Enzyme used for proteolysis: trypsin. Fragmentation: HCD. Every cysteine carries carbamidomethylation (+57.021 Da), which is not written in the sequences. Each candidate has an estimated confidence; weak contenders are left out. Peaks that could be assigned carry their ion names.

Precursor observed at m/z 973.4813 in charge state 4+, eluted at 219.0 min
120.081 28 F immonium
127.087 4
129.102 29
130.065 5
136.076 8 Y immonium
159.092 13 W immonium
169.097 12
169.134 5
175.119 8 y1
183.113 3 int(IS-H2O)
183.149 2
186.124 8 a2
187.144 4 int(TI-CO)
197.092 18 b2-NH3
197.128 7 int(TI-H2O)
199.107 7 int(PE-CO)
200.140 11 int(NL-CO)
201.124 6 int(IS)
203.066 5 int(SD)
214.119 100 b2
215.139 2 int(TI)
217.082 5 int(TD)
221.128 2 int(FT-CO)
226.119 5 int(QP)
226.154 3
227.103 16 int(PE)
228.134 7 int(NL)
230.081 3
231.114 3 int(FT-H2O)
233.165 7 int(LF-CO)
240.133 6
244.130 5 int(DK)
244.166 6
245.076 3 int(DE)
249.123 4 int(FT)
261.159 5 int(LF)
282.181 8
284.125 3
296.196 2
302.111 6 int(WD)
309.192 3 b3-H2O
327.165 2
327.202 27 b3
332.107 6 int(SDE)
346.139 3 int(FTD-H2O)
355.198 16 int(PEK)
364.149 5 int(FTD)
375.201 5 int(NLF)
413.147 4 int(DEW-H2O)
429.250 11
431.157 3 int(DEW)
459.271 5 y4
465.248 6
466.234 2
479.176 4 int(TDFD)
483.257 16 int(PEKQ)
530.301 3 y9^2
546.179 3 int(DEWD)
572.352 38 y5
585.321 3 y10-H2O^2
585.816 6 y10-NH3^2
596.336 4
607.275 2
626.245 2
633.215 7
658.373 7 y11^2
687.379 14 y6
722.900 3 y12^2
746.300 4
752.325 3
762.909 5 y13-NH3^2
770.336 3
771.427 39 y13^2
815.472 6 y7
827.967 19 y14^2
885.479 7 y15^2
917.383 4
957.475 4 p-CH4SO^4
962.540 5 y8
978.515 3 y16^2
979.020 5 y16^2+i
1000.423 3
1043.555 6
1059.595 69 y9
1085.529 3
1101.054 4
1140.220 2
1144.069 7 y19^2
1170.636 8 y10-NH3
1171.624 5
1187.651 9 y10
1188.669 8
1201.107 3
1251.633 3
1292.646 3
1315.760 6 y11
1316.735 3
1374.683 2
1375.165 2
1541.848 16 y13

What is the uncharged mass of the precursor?
3889.896 Da, which is the difference m/z − 1.00728 multiplied by 4.

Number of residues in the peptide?
It contains 32 residues.

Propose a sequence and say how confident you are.
VNLFTDFDKYM[+15.9949]TISDEWDIPEKQPFKDLGNLR 99%

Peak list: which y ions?
y1, y4, y5, y6, y7, y8, y9, y10, y11, y12, y13, y14, y15, y16 and y19.

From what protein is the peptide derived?
Eukaryotic translation initiation factor 3 subunit B (EIF3B, P55884), residues 263 to 294.